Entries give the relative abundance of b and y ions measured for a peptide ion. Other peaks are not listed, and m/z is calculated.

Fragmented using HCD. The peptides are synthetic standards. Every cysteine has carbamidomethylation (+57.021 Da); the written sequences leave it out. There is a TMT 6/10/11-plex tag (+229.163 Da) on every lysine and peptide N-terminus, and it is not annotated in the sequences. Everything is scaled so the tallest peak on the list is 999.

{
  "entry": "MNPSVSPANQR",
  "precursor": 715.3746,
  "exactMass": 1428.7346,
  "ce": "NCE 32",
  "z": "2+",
  "peaks": [[955.496, 999, "y9"], [475.254, 889, "b2"], [1069.538, 619, "y10"], [361.211, 609, "b1"], [845.439, 460, "b6"], [758.407, 370, "b5"], [175.119, 270, "y1"], [672.342, 270, "y6"], [585.310, 180, "y5"], [659.338, 150, "b4"], [1255.630, 140, "b10"], [1013.529, 120, "b8"], [858.443, 100, "y8"], [1127.572, 100, "b9"], [771.411, 80, "y7"], [303.178, 70, "y2"], [572.306, 40, "b3"], [417.220, 20, "y3"], [478.251, 20, "y9²⁺"]]
}

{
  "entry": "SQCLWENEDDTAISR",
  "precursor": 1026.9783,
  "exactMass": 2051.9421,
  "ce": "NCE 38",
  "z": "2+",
  "peaks": [[547.320, 999, "y5"], [605.291, 509, "b3"], [175.119, 440, "y1"], [662.347, 440, "y6"], [718.376, 440, "b4"], [317.202, 360, "b1"], [445.261, 310, "b2"], [446.272, 210, "y4"], [904.455, 210, "b5"], [262.151, 160, "y2"], [1033.497, 130, "b6"], [1020.459, 120, "y9"], [777.374, 100, "y7"], [375.235, 80, "y3"], [1149.502, 70, "y10"], [1335.581, 70, "y11"], [906.416, 60, "y8"], [1147.540, 40, "b7"], [1276.583, 20, "b8"], [1391.610, 20, "b9"], [1448.665, 20, "y12"], [1506.637, 20, "b10"], [1608.696, 20, "y13"], [804.852, 10, "y13²⁺"]]
}

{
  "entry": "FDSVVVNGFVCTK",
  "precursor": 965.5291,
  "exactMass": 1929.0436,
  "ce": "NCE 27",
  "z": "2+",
  "peaks": [[492.266, 999, "b2"], [777.434, 689, "b5"], [678.366, 589, "b4"], [876.503, 539, "b6"], [1054.555, 470, "y7"], [637.354, 420, "y3"], [376.276, 400, "y1"], [940.512, 320, "y6"], [1153.624, 300, "y8"], [579.298, 280, "b3"], [377.239, 220, "b1"], [477.323, 220, "y2"], [990.546, 220, "b7"], [736.422, 200, "y4"], [1252.692, 150, "y9"], [883.491, 130, "y5"], [1438.793, 130, "y11"], [1293.704, 120, "b10"], [1194.636, 90, "b9"], [1047.567, 80, "b8"], [1553.819, 40, "y12"], [1351.760, 30, "y10"]]
}

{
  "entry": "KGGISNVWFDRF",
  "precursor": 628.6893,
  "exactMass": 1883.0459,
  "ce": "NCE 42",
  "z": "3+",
  "peaks": [[508.319, 999, "b6²⁺"], [322.187, 509, "y2"], [557.853, 260, "b7²⁺"], [451.297, 250, "b5²⁺"], [351.239, 220, "b3²⁺"], [407.781, 150, "b4²⁺"], [437.214, 90, "y3"], [770.362, 90, "y5"], [584.283, 80, "y4"], [166.086, 70, "y1"], [294.218, 70, "b1²⁺"], [587.428, 70, "b1"], [1015.630, 70, "b6"], [322.728, 40, "b2²⁺"], [701.471, 40, "b3"], [781.940, 40, "b10²⁺"], [1070.505, 40, "y8"], [650.893, 30, "b8²⁺"], [869.430, 30, "y6"], [1297.632, 30, "y11"], [814.555, 20, "b4"], [901.587, 20, "b5"], [983.473, 20, "y7"], [1114.698, 20, "b7"], [644.450, 10, "b2"], [1240.611, 10, "y10"]]
}